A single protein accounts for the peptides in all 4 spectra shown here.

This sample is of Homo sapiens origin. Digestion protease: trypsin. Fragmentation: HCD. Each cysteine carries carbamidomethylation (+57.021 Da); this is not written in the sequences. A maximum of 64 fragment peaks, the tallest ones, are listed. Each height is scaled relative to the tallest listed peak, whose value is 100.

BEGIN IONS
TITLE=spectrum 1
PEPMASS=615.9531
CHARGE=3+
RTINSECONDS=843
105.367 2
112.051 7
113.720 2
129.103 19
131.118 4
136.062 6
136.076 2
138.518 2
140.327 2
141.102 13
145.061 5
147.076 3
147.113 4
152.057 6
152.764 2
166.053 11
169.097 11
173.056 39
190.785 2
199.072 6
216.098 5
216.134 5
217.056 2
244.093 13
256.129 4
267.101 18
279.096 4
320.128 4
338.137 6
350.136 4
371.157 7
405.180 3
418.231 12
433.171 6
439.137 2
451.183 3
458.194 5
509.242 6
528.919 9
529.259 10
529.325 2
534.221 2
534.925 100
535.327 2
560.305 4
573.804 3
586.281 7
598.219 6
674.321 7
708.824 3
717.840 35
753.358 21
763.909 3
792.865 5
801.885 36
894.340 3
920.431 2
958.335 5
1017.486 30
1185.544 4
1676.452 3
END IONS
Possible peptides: {"DGAPASDSKPGSSEAAPSSK": "99%"}
Fragment matches: y1-H2O = 129.103; internal-AP-CO = 141.102; a2 = 145.061; y1 = 147.113; internal-AP = 169.097; b2 = 173.056; a3 = 216.098; y2-H2O = 216.134; b3 = 244.093; internal-PAS = 256.129; internal-PASD = 371.157; y4 = 418.231; y11(2+) = 509.242; y17(3+) = 534.925; y6 = 560.305; internal-PASDSK = 586.281; y14(2+) = 674.321; y15(2+) = 717.840; y16(2+) = 753.358; y17(2+) = 801.885; y10 = 920.431; y11 = 1017.486

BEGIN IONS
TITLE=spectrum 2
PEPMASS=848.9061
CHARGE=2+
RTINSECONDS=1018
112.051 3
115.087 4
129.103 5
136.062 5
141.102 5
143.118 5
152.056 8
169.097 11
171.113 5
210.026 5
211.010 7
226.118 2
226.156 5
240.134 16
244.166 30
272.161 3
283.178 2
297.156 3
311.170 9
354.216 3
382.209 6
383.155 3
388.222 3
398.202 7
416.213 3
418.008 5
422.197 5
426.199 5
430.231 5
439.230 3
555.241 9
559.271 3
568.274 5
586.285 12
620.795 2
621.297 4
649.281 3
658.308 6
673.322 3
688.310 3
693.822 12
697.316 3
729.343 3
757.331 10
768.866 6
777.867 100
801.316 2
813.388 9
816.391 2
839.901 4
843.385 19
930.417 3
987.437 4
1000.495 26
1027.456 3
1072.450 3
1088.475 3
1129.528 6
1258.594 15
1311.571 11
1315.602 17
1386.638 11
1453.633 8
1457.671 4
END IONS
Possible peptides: {"AAPAAGEEPSKEEGEPK": "99%"}
Fragment matches: a2 = 115.087; y1-H2O = 129.103; internal-AP-CO = 141.102; internal-AP = 169.097; y2-H2O = 226.156; b3 = 240.134; y2 = 244.166; a4 = 283.178; internal-PAAG = 297.156; b4 = 311.170; a5 = 354.216; b5 = 382.209; internal-PAAGE = 426.199; y4 = 430.231; b6 = 439.230; internal-PAAGEE = 555.241; y5 = 559.271; b7 = 568.274; y11-H2O(2+) = 620.795; y12(2+) = 658.308; y6 = 688.310; y13(2+) = 693.822; b8 = 697.316; y14(2+) = 729.343; y15-H2O(2+) = 768.866; y15(2+) = 777.867; y16(2+) = 813.388; precursor-H2O(2+) = 839.901; y9 = 1000.495; y10 = 1129.528; y11 = 1258.594; y12 = 1315.602; y13 = 1386.638; b15 = 1453.633; y14 = 1457.671

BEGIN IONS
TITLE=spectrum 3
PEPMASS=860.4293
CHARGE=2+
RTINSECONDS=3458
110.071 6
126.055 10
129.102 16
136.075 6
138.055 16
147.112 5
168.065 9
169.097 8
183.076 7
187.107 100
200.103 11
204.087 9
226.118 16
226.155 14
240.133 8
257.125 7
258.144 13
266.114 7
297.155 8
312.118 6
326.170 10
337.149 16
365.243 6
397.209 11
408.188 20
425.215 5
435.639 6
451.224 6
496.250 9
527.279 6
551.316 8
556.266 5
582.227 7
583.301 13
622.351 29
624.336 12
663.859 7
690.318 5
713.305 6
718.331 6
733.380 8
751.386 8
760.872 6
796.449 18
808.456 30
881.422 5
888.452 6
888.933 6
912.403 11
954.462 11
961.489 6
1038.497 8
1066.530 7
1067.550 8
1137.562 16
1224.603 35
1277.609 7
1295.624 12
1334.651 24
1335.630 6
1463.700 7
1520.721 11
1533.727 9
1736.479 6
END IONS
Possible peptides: {"AQGPAASAEEPKPVEAPA": "99%"}
Fragment matches: y2-H2O = 169.097; b2-NH3 = 183.076; y2 = 187.107; b2 = 200.103; internal-GPA = 226.118; internal-PK = 226.155; y3-H2O = 240.133; b3 = 257.125; y3 = 258.144; internal-GPAA = 297.155; internal-PVE = 326.170; b4-NH3 = 337.149; internal-PVEA = 397.209; b5-NH3 = 408.188; b5 = 425.215; b6 = 496.250; internal-PKPVE = 551.316; y6 = 583.301; internal-PKPVEA = 622.351; y16(2+) = 760.872; y8 = 808.456; b10 = 912.403; y10 = 1066.530; b12 = 1137.562; y12 = 1224.603; y13 = 1295.624; b16 = 1533.727

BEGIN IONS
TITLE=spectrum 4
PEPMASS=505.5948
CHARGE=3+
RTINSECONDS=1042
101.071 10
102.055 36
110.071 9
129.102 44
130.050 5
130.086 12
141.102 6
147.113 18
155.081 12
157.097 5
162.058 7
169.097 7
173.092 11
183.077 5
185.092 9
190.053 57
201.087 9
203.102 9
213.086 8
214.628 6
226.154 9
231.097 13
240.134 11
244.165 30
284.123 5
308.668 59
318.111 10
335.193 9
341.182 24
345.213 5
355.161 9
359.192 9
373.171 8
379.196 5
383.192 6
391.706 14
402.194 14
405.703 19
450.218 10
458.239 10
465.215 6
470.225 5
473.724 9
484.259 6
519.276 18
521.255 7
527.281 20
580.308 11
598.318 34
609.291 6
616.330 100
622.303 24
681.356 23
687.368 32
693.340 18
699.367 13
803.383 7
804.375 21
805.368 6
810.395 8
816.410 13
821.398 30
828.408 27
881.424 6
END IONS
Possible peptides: {"KETPAATEAPSSTPK": "99%"}
Fragment matches: E immonium = 102.055; y1-H2O = 129.102; y1-NH3 = 130.086; internal-PA-CO = 141.102; y1 = 147.113; internal-AT-H2O = 155.081; internal-PS-CO = 157.097; internal-PA = 169.097; internal-AT = 173.092; internal-EA-H2O = 183.077; internal-PS = 185.092; internal-EA = 201.087; internal-ET-CO = 203.102; internal-ET-H2O = 213.086; y2-H2O = 226.154; internal-ET = 231.097; b2-H2O = 240.134; y2 = 244.165; y6(2+) = 308.668; b3-H2O = 341.182; y3 = 345.213; b3 = 359.192; internal-AATE = 373.171; b8-H2O(2+) = 405.703; internal-PAATE = 470.225; y5 = 519.276; b5 = 527.281; b6-H2O = 580.308; b6 = 598.318; y6 = 616.330; b7-H2O = 681.356; y7 = 687.368; b7 = 699.367; b8-H2O = 810.395; y8 = 816.410; b8 = 828.408

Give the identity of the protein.
Brain acid soluble protein 1 (BASP1, P80723).

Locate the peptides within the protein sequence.
AAPAAGEEPSKEEGEPK (133-149), DGAPASDSKPGSSEAAPSSK (165-184), KETPAATEAPSSTPK (184-198), AQGPAASAEEPKPVEAPA (199-216).

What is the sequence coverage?
Coverage = 69/227 residues = 30%.